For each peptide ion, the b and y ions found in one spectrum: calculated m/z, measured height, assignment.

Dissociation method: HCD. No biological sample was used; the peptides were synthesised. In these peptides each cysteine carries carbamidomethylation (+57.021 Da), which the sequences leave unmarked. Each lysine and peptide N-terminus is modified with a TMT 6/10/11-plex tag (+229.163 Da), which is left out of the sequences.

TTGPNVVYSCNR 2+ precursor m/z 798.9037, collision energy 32
175.12: I = 81.0 (y1+)
289.16: I = 8.0 (y2+)
331.22: I = 88.0 (b1+)
432.27: I = 55.0 (b2+)
449.19: I = 12.0 (y3+)
489.29: I = 52.0 (b3+)
536.22: I = 31.0 (y4+)
699.29: I = 37.0 (y5+)
700.38: I = 38.0 (b5+)
897.42: I = 12.0 (y7+)
898.52: I = 85.0 (b7+)
1061.58: I = 60.0 (b8+)
1108.52: I = 49.0 (y9+)
1148.61: I = 21.0 (b9+)
1165.54: I = 82.0 (y10+)
1266.59: I = 100.0 (y11+)
1308.65: I = 13.0 (b10+)

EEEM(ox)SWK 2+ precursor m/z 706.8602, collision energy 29
359.21: I = 96.0 (b1+)
376.28: I = 100.0 (y1+)
488.26: I = 93.0 (b2+)
562.36: I = 69.0 (y2+)
617.30: I = 89.0 (b3+)
649.39: I = 64.0 (y3+)
764.33: I = 13.0 (b4+)
796.42: I = 20.0 (y4+)
851.37: I = 22.0 (b5+)
925.47: I = 12.0 (y5+)
1037.44: I = 19.0 (b6+)
1054.51: I = 22.0 (y6+)

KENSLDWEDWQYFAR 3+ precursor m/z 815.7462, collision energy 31
175.12: I = 11.0 (y1+)
246.16: I = 2.0 (y2+)
294.22: I = 2.0 (b1++)
358.74: I = 8.0 (b2++)
393.22: I = 4.0 (y3+)
415.76: I = 7.0 (b3++)
459.28: I = 15.0 (b4++)
515.82: I = 15.0 (b5++)
556.29: I = 7.0 (y4+)
573.33: I = 100.0 (b6++)
666.37: I = 12.0 (b7++)
684.35: I = 6.0 (y5+)
730.89: I = 19.0 (b8++)
788.41: I = 62.0 (b9++)
830.51: I = 2.0 (b3+)
870.43: I = 36.0 (y6+)
881.45: I = 8.0 (b10++)
917.55: I = 1.0 (b4+)
945.48: I = 14.0 (b11++)
985.45: I = 16.0 (y7+)
1027.01: I = 7.0 (b12++)
1030.63: I = 1.0 (b5+)
1100.54: I = 2.0 (b13++)
1114.50: I = 11.0 (y8+)
1136.06: I = 6.0 (b14++)
1300.57: I = 32.0 (y9+)
1415.60: I = 9.0 (y10+)
1528.69: I = 2.0 (y11+)
1615.72: I = 2.0 (y12+)

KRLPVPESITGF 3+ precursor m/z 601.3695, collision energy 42
166.09: I = 80.0 (y1+)
223.11: I = 42.0 (y2+)
324.16: I = 6.0 (y3+)
372.27: I = 9.0 (b2++)
428.81: I = 5.0 (b3++)
477.34: I = 9.0 (b4++)
526.87: I = 38.0 (b5++)
575.40: I = 10.0 (b6++)
587.43: I = 4.0 (b1+)
639.92: I = 100.0 (b7++)
683.43: I = 89.0 (b8++)
739.98: I = 6.0 (b9++)
743.53: I = 3.0 (b2+)
790.50: I = 3.0 (b10++)
819.01: I = 3.0 (b11++)
856.61: I = 1.0 (b3+)
1052.73: I = 5.0 (b5+)
1278.83: I = 4.0 (b7+)
1365.86: I = 3.0 (b8+)

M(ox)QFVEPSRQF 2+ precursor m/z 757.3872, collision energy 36
166.09: I = 5.0 (y1+)
294.14: I = 5.0 (y2+)
377.21: I = 9.0 (b1+)
450.25: I = 6.0 (y3+)
505.26: I = 6.0 (b2+)
537.28: I = 2.0 (y4+)
610.82: I = 7.0 (b8++)
634.33: I = 100.0 (y5+)
751.40: I = 11.0 (b4+)
763.37: I = 17.0 (y6+)
862.44: I = 24.0 (y7+)
880.44: I = 20.0 (b5+)
1009.51: I = 26.0 (y8+)
1064.53: I = 4.0 (b7+)
1137.57: I = 26.0 (y9+)